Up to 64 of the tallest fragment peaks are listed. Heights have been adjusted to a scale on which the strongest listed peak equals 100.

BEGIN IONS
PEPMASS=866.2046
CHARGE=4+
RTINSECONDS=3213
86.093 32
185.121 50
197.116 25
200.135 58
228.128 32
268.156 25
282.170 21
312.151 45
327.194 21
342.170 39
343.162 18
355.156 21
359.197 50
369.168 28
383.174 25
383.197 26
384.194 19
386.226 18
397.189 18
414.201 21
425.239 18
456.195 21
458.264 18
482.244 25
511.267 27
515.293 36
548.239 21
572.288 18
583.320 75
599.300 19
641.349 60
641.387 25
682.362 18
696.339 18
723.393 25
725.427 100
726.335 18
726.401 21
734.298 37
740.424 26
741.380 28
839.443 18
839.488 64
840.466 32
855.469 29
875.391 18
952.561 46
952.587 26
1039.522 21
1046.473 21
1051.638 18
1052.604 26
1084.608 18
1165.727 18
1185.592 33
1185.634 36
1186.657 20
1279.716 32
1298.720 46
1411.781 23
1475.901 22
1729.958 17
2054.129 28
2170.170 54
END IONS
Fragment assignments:
359.197  y3 +PSR
458.264  y4 +V
515.293  y5 +G
725.427  y7 +PL
839.488  y8 +N
952.561  y9 +L
1051.638  y10 +V
1279.716  y12 +DI
327.194  b3 +(cam)-GIV
641.349  b6 +SNI
740.424  b7 +V
342.170  y3-NH3
723.393  b7-NH3
200.135  a2
312.151  internal PVD
425.239  internal PVDI
86.093  Imm-L/I
Proposed sequence: (cam)-GIVSNIVPVADMPYTADGEPVDIVLNPLGVPSR
Confidence: 35%
Competing matches: other (65%)

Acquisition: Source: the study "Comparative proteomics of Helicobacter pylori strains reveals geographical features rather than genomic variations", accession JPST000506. Sample details: organism: Helicobacter pylori. Proteolysis: trypsin.